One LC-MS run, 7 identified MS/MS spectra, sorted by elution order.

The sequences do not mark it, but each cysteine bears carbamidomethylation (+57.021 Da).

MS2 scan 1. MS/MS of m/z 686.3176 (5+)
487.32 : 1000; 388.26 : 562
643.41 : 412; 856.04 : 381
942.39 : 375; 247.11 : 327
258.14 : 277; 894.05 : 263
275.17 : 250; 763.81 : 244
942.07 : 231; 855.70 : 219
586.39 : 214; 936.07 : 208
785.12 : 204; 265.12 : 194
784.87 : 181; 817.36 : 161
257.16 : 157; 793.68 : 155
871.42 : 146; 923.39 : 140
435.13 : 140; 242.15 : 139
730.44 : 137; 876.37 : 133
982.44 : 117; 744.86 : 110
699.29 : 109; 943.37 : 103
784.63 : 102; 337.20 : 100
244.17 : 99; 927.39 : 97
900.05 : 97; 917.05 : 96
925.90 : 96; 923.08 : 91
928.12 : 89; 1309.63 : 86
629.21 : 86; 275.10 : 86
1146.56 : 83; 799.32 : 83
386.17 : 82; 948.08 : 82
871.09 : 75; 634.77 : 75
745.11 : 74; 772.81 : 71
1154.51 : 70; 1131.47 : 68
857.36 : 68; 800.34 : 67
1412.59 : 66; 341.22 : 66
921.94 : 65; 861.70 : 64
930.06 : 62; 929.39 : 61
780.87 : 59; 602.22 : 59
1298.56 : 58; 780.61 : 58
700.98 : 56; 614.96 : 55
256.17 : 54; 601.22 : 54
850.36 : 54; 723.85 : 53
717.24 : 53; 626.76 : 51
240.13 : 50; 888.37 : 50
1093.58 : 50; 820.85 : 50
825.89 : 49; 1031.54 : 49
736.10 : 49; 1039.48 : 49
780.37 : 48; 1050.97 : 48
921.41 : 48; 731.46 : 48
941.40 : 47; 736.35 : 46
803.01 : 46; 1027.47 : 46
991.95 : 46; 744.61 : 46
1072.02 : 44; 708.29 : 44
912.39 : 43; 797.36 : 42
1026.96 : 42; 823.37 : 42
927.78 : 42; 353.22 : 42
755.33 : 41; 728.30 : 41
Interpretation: EYCGHGIGAGFHEEPQVLHYDADDSGVVLQK - very strong, 99%
Calculated mass: 3426.5575 Da | Precursor error: -1.7 ppm | Matched intensity: 51%
What each peak is: 242.15 -> internal LQ, 244.17 -> y4^2, 256.17 -> internal GVV, 257.16 -> y2-18, 258.14 -> y2-17, 265.12 -> a2, 275.10 -> b2-18, 275.17 -> y2, 341.22 -> internal QVL, 388.26 -> y3, 435.13 -> b3-18, 487.32 -> y4, 586.39 -> y5, 629.21 -> b5-18, 634.77 -> b12-18^2, 643.41 -> y6, 699.29 -> b13-18^2, 708.29 -> b13^2, 723.85 -> y13^2, 730.44 -> y7, 763.81 -> b14-18^2, 772.81 -> b14^2, 799.32 -> b7-18, 823.37 -> b22^3, 861.70 -> b23^3, 871.09 -> y24^3, 871.42 -> y24^3 isotope, 876.37 -> b16-18^2, 900.05 -> b24^3, 925.90 -> b17-18^2, 927.78 -> y26^3, 928.12 -> y26^3 isotope, 948.08 -> b26^3, 982.44 -> b18-18^2, 1031.54 -> y10, 1050.97 -> b19-18^2, 1131.47 -> b11-18, 1146.56 -> y11, 1309.63 -> y12, 1412.59 -> b26-18^2

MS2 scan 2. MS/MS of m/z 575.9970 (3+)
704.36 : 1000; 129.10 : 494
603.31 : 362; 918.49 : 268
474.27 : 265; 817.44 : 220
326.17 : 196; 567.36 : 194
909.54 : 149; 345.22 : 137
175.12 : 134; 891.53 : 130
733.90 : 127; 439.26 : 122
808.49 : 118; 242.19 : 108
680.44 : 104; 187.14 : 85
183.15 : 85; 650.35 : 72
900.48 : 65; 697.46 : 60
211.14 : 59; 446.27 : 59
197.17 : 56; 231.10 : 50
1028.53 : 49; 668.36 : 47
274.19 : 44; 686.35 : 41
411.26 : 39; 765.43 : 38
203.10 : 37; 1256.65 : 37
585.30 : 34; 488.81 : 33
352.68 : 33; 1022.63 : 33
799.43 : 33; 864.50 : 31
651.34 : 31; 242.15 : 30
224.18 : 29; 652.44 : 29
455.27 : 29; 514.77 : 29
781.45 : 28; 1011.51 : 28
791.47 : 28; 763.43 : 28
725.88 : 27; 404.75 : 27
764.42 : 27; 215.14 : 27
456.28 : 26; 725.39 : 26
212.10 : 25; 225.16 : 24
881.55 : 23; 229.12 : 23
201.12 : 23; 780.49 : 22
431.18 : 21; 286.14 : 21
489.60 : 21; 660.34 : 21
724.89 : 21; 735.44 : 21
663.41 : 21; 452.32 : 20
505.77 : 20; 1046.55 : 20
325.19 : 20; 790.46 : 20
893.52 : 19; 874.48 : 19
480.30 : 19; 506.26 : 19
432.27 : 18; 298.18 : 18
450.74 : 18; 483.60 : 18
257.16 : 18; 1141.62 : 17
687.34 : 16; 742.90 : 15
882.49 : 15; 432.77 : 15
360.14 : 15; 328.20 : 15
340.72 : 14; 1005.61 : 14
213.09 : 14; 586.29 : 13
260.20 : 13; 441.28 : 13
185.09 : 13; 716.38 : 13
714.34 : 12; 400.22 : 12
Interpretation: KLPLDLQTLTEEAVR - very strong, 99%
Calculated mass: 1724.9672 Da | Precursor error: +1.1 ppm | Matched intensity: 74%
What each peak is: 175.12 -> y1, 183.15 -> internal LP-28, 187.14 -> internal TL-28, 201.12 -> internal LD-28, 203.10 -> internal TE-28, 211.14 -> internal LP, 213.09 -> internal TE-18, 215.14 -> internal TL, 224.18 -> b2-18, 225.16 -> b2-17, 229.12 -> internal LD, 231.10 -> internal TE, 242.15 -> internal LQ, 242.19 -> b2, 257.16 -> y2-17, 274.19 -> y2, 326.17 -> internal PLD, 328.20 -> y3-17, 340.72 -> b6^2, 345.22 -> y3, 352.68 -> y6^2, 360.14 -> internal TEE, 400.22 -> y7-18^2, 404.75 -> b7^2, 431.18 -> internal TEEA, 439.26 -> internal LPLD, 446.27 -> b8-18^2, 450.74 -> y8-18^2, 452.32 -> b4, 455.27 -> b8^2, 456.28 -> internal LQTL, 474.27 -> y4, 514.77 -> y9-18^2, 585.30 -> y5-18, 586.29 -> y5-18 isotope, 603.31 -> y5, 652.44 -> a6, 663.41 -> b6-17, 668.36 -> internal PLDLQT, 680.44 -> b6, 686.35 -> y6-18, 687.34 -> y6-17, 704.36 -> y6, 733.90 -> y13-18^2, 742.90 -> y13^2, 780.49 -> a7, 791.47 -> b7-17, 808.49 -> b7, 817.44 -> y7, 881.55 -> a8, 891.53 -> b8-18, 900.48 -> y8-18, 909.54 -> b8, 918.49 -> y8, 1022.63 -> b9, 1028.53 -> y9-18, 1046.55 -> y9, 1141.62 -> y10-18, 1256.65 -> y11-18

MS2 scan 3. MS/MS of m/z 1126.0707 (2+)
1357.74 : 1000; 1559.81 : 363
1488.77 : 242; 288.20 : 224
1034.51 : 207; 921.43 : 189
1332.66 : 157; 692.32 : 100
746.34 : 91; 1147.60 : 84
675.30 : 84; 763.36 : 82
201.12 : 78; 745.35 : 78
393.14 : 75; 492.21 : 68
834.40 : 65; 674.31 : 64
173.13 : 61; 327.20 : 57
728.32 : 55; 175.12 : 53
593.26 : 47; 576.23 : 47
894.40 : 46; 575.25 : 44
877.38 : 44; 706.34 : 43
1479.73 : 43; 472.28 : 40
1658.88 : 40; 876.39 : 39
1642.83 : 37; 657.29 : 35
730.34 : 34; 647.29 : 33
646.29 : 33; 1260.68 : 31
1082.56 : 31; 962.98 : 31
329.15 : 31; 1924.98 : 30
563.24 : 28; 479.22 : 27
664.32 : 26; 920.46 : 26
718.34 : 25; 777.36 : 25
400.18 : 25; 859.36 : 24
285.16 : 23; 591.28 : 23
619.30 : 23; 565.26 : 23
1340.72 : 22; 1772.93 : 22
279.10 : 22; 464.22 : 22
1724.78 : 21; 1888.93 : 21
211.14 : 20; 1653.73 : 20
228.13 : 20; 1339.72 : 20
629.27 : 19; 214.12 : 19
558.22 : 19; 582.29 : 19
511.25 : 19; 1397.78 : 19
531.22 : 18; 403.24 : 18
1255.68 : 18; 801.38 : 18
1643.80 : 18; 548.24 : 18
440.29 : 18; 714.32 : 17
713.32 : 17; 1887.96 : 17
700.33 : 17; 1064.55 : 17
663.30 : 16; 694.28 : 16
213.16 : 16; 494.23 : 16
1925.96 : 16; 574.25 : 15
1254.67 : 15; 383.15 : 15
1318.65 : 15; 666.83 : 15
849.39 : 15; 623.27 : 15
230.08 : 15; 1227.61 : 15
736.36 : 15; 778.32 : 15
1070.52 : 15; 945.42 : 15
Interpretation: TVYDNVAMPLIISGASSEDIR - very strong, 99%
Calculated mass: 2250.1202 Da | Precursor error: +3.0 ppm | Matched intensity: 73%
What each peak is: 173.13 -> a2, 175.12 -> y1, 201.12 -> b2, 211.14 -> internal PL, 214.12 -> internal NV, 230.08 -> internal DN, 279.10 -> internal YD, 285.16 -> internal NVA, 288.20 -> y2, 329.15 -> internal DNV, 393.14 -> internal YDN, 400.18 -> internal DNVA, 479.22 -> b4, 492.21 -> internal VYDN, 565.26 -> a5, 575.25 -> b5-18, 576.23 -> b5-17, 593.26 -> b5, 619.30 -> y5, 664.32 -> a6, 674.31 -> b6-18, 675.30 -> b6-17, 692.32 -> b6, 706.34 -> y6, 745.35 -> b7-18, 746.34 -> b7-17, 763.36 -> b7, 834.40 -> y8, 876.39 -> b8-18, 877.38 -> b8-17, 894.40 -> b8, 921.43 -> y9, 1034.51 -> y10, 1147.60 -> y11, 1260.68 -> y12, 1339.72 -> y13-18, 1340.72 -> y13-18 isotope, 1357.74 -> y13, 1488.77 -> y14, 1559.81 -> y15, 1658.88 -> y16, 1772.93 -> y17, 1887.96 -> y18

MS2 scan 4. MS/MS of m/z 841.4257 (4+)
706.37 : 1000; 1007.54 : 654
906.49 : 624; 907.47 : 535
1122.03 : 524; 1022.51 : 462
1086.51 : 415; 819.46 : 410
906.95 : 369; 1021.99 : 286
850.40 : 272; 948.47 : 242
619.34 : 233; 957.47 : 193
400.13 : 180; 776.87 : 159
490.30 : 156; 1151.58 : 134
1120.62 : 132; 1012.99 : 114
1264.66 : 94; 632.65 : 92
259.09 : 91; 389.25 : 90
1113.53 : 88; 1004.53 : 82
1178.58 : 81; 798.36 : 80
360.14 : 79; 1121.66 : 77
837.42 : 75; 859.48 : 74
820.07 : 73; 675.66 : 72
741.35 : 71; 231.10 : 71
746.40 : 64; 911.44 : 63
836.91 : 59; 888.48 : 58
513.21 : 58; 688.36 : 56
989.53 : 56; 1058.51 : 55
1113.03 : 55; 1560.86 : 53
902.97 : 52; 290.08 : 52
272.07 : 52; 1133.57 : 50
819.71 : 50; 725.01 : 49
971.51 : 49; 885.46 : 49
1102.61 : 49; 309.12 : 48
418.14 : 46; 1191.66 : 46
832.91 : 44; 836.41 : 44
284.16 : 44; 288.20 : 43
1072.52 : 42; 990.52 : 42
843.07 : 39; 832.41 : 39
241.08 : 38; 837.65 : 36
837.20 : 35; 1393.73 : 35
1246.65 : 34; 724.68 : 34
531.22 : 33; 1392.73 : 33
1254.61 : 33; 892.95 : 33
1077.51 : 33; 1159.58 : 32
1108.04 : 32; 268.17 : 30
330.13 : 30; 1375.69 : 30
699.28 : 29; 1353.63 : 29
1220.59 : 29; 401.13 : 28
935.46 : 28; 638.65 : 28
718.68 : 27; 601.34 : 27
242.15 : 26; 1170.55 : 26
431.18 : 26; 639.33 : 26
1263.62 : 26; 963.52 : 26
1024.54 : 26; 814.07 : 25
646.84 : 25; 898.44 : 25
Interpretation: LSSCHNVLFTGHQAFLTEEALTSISETTLR - very strong, 99%
Calculated mass: 3361.6613 Da | Precursor error: +3.7 ppm | Matched intensity: 72%
What each peak is: 231.10 -> internal TE, 241.08 -> internal EE-18, 259.09 -> internal EE, 288.20 -> y2, 330.13 -> internal EEA, 360.14 -> internal TEE, 389.25 -> y3, 431.18 -> internal TEEA, 490.30 -> y4, 619.34 -> y5, 638.65 -> b17^3, 688.36 -> y6-18, 699.28 -> b6, 706.37 -> y6, 724.68 -> b19^3, 725.01 -> b19^3 isotope, 741.35 -> b13^2, 776.87 -> b14^2, 798.36 -> b7, 819.46 -> y7, 836.91 -> prec-18^4, 850.40 -> b15^2, 888.48 -> y8-18, 898.44 -> b16-17^2, 906.49 -> y8, 906.95 -> b16^2, 911.44 -> b8, 948.47 -> b17-18^2, 957.47 -> b17^2, 989.53 -> y9-18, 990.52 -> y9-17, 1007.54 -> y9, 1012.99 -> b18-18^2, 1021.99 -> b18^2, 1022.51 -> b18^2 isotope, 1058.51 -> b9, 1077.51 -> b19-18^2, 1086.51 -> b19^2, 1102.61 -> y10-18, 1113.03 -> b20-18^2, 1113.53 -> b20-17^2, 1120.62 -> y10, 1122.03 -> b20^2, 1178.58 -> b21^2, 1191.66 -> y11, 1220.59 -> b22-17^2, 1263.62 -> b23-18^2, 1353.63 -> b12

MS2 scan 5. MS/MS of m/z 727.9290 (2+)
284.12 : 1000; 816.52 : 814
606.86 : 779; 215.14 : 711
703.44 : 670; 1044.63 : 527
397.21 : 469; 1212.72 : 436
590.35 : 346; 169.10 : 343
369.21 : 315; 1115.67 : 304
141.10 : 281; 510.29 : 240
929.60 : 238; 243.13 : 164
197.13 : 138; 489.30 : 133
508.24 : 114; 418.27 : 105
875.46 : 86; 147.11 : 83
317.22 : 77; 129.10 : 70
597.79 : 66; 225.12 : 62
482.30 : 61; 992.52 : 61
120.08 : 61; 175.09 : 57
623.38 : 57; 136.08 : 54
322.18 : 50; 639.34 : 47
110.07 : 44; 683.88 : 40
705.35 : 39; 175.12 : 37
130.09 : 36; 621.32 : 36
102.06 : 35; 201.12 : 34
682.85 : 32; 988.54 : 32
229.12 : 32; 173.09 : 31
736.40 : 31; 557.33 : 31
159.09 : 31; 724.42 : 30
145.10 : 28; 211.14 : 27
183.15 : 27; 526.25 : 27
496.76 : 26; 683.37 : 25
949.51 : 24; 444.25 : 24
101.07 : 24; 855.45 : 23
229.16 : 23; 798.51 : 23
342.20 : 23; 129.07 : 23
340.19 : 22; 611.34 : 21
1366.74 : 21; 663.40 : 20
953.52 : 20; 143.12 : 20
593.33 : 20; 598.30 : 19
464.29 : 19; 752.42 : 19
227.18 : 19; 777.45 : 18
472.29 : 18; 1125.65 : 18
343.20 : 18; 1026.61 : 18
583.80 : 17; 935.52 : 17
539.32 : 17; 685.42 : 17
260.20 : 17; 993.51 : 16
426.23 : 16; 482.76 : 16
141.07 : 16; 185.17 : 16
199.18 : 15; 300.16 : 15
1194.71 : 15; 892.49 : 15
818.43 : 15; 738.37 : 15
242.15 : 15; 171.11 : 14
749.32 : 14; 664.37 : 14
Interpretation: ELPADIIITATGLK - very strong, 99%
Calculated mass: 1453.8392 Da | Precursor error: +2.9 ppm | Matched intensity: 83%
What each peak is: 102.06 -> a1, 129.10 -> y1-18, 130.09 -> y1-17, 141.10 -> internal PA-28, 143.12 -> internal GL-28, 145.10 -> internal TA-28, 147.11 -> y1, 169.10 -> internal PA, 171.11 -> internal GL, 173.09 -> internal TA, 183.15 -> internal LP-28, 199.18 -> internal II-28, 201.12 -> internal DI-28, 211.14 -> internal LP, 215.14 -> a2, 225.12 -> b2-18, 227.18 -> internal II, 229.12 -> internal DI, 243.13 -> b2, 260.20 -> y2, 284.12 -> internal PAD, 300.16 -> internal ADI, 317.22 -> y3, 322.18 -> b3-18, 340.19 -> b3, 342.20 -> internal DII, 343.20 -> internal ATGL, 397.21 -> internal LPAD, 418.27 -> y4, 489.30 -> y5, 508.24 -> b5-18, 510.29 -> internal PADII, 526.25 -> b5, 590.35 -> y6, 606.86 -> y12^2, 611.34 -> a6, 621.32 -> b6-18, 623.38 -> internal PADIII, 639.34 -> b6, 663.40 -> y13^2, 685.42 -> y7-18, 703.44 -> y7, 724.42 -> a7, 752.42 -> b7, 798.51 -> y8-18, 816.52 -> y8, 929.60 -> y9, 1026.61 -> y10-18, 1044.63 -> y10, 1115.67 -> y11, 1194.71 -> y12-18, 1212.72 -> y12

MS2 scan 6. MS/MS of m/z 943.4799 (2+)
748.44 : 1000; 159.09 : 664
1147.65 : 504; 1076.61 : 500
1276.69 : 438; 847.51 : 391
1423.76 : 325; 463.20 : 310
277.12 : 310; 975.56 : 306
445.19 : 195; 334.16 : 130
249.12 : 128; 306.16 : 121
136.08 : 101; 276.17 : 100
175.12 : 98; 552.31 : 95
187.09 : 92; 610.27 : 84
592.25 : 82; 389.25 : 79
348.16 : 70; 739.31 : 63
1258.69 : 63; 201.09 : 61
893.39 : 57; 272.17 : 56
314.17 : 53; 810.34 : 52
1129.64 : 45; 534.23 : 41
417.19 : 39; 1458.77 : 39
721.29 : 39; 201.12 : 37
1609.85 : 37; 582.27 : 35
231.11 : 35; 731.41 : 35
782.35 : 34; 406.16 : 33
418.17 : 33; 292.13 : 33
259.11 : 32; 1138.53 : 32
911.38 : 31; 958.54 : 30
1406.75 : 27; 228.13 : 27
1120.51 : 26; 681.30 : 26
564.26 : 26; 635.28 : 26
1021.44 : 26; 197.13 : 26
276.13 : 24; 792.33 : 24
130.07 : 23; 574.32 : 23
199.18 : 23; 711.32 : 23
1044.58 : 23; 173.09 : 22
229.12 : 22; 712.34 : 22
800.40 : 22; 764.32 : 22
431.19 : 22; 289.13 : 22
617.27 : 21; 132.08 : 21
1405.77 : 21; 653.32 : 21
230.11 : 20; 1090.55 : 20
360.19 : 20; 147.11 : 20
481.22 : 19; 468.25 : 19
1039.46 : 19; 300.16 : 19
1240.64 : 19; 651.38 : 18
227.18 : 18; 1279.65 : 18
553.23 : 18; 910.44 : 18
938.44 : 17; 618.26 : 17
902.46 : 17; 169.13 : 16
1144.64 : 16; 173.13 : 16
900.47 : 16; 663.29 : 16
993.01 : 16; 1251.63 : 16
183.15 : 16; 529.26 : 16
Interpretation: EFWFEATQVPVYITR - very strong, 99%
Calculated mass: 1884.9410 Da | Precursor error: +2.2 ppm | Matched intensity: 85%
What each peak is: 136.08 -> Imm-Y, 159.09 -> Imm-W, 169.13 -> internal VP-28, 173.09 -> internal AT, 175.12 -> y1, 197.13 -> internal VP, 201.09 -> internal EA, 228.13 -> internal QV, 230.11 -> internal TQ, 249.12 -> a2, 259.11 -> b2-18, 276.17 -> y2, 277.12 -> b2, 306.16 -> internal FW-28, 334.16 -> internal FW, 348.16 -> internal FEA, 360.19 -> internal PVY, 389.25 -> y3, 445.19 -> b3-18, 463.20 -> b3, 481.22 -> internal FWF, 534.23 -> internal WFEA, 552.31 -> y4, 574.32 -> internal PVYIT, 582.27 -> a4, 592.25 -> b4-18, 610.27 -> b4, 651.38 -> y5, 711.32 -> a5, 721.29 -> b5-18, 731.41 -> y6-17, 739.31 -> b5, 748.44 -> y6, 782.35 -> a6, 792.33 -> b6-18, 810.34 -> b6, 847.51 -> y7, 893.39 -> b7-18, 958.54 -> y8-17, 975.56 -> y8, 1021.44 -> b8-18, 1039.46 -> b8, 1076.61 -> y9, 1120.51 -> b9-18, 1129.64 -> y10-18, 1138.53 -> b9, 1147.65 -> y10, 1258.69 -> y11-18, 1276.69 -> y11, 1423.76 -> y12, 1609.85 -> y13

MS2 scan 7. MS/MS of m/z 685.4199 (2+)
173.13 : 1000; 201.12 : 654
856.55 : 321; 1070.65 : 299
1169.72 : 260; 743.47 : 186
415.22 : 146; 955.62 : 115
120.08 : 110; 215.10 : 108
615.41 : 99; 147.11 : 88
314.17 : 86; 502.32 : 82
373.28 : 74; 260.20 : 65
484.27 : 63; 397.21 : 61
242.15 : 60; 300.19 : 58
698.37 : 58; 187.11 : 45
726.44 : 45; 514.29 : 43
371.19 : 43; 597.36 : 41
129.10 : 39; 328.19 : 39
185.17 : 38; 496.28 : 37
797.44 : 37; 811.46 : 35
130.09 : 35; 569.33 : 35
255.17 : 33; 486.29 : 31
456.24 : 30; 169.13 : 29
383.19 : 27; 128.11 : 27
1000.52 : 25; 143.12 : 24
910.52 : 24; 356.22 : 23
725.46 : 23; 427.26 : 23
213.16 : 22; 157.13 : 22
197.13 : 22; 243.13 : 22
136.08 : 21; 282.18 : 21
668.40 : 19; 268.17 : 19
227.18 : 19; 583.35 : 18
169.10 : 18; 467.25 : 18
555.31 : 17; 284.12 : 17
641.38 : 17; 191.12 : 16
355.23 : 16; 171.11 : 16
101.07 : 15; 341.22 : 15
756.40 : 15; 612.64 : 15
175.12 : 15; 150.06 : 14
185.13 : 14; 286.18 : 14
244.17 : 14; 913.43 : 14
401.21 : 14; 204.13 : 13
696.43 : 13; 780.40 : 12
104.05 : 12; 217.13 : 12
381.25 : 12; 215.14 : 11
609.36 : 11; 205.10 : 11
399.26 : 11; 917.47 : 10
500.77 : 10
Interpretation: SIVDVIQLEILK - very strong, 99%
Calculated mass: 1368.8228 Da | Precursor error: +1.8 ppm | Matched intensity: 82%
What each peak is: 101.07 -> Imm-Q, 129.10 -> y1-18, 130.09 -> y1-17, 147.11 -> y1, 173.13 -> a2, 185.17 -> internal IV-28, 187.11 -> internal VD-28, 201.12 -> b2, 213.16 -> internal IV, 215.10 -> internal VD, 215.14 -> internal LE-28, 227.18 -> internal IL, 242.15 -> internal IQ, 243.13 -> internal LE, 260.20 -> y2, 282.18 -> b3-18, 300.19 -> b3, 314.17 -> internal VDV, 328.19 -> internal IVD, 341.22 -> internal VIQ, 355.23 -> internal IQL, 356.22 -> internal LEI, 371.19 -> internal QLE, 373.28 -> y3, 397.21 -> b4-18, 415.22 -> b4, 427.26 -> internal IVDV, 456.24 -> internal DVIQ, 484.27 -> internal IQLE, 486.29 -> a5, 496.28 -> b5-18, 502.32 -> y4, 514.29 -> b5, 609.36 -> b6-18, 615.41 -> y5, 725.46 -> y6-18, 726.44 -> y6-17, 743.47 -> y6, 856.55 -> y7, 955.62 -> y8, 1070.65 -> y9, 1169.72 -> y10

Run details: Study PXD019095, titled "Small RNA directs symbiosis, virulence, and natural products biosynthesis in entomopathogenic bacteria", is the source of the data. The sample comes from Photorhabdus laumondii. Cleaved with trypsin. Run on Q Exactive.